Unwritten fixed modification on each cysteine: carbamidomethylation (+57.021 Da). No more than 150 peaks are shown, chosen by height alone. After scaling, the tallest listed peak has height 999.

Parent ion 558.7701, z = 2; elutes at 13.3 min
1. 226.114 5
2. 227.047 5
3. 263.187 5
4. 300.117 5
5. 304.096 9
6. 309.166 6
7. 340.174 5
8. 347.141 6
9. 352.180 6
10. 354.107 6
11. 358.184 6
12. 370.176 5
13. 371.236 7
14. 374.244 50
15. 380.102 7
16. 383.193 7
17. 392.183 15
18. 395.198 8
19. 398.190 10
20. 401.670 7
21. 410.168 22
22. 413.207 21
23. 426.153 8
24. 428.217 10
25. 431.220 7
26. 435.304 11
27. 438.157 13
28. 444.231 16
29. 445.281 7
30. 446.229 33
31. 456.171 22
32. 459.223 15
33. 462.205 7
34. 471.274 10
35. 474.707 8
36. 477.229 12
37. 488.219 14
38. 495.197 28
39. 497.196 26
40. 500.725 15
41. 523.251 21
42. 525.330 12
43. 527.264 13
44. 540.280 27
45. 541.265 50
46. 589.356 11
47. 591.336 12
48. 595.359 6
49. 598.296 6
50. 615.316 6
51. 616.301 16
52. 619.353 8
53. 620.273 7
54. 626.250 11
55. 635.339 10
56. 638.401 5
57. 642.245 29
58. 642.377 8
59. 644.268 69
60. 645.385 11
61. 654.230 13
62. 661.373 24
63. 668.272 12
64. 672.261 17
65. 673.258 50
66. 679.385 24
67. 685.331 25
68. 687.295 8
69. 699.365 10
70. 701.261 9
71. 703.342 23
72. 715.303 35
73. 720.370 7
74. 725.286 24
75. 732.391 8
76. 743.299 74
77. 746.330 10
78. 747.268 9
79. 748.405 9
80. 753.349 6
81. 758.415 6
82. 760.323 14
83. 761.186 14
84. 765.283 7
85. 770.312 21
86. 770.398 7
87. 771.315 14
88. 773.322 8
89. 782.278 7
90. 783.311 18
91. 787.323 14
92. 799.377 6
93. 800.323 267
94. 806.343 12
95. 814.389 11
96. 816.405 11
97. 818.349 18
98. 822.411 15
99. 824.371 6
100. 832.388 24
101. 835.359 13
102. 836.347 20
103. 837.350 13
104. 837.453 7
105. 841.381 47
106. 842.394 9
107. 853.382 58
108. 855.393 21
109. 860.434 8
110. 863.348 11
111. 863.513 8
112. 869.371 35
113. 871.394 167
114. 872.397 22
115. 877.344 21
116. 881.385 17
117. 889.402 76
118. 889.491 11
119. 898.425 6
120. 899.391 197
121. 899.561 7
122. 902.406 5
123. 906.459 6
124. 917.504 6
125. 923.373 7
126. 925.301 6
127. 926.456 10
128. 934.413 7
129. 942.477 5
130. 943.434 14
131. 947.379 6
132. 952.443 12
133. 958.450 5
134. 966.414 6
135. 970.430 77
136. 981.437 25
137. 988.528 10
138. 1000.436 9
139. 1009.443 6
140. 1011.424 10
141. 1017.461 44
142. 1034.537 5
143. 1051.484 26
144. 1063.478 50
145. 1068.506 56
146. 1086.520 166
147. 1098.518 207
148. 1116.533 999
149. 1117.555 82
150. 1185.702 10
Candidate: VQGESFAGVAK + an aluminium ion in place of three protons (+23.958 Da) (site open)
ID confidence: probable
Measured neutral mass: 1115.526 Da
Identified fragments:
374.244 → y4+
445.281 → y5+
679.385 → y7+
832.388 → y8+
889.402 → y9+
1017.461 → y10+
438.157 → b4+
672.261 → b6+
743.299 → b7+
800.323 → b8+
899.391 → b9+
970.430 → b10+
661.373 → y7-H2O+
814.389 → y8-H2O+
871.394 → y9-H2O+
1000.436 → y10-NH3+
500.725 → y10-NH3++
725.286 → b7-H2O+
881.385 → b9-H2O+
410.168 → a4+
644.268 → a6+
715.303 → a7+
1116.533 → parent+
872.397 → y9-H2O+ 13C

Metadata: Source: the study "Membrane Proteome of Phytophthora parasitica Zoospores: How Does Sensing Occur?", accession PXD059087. Sampled organism(s): Phytophthora nicotianae. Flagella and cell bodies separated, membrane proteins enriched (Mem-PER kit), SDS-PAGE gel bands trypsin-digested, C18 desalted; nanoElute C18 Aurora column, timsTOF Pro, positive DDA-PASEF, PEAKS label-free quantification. Experimental condition: material: zoospore flagella membrane fraction; time: zoospore stage; medium: V8 liquid medium, then 2% water agar for 7 days, zoospores released in water; extract: membrane-enriched (Mem-PER), SDS-PAGE gel band in-gel tryptic digest. Protein cleavage by trypsin. Measurements were performed with timsTOF Pro as the instrument.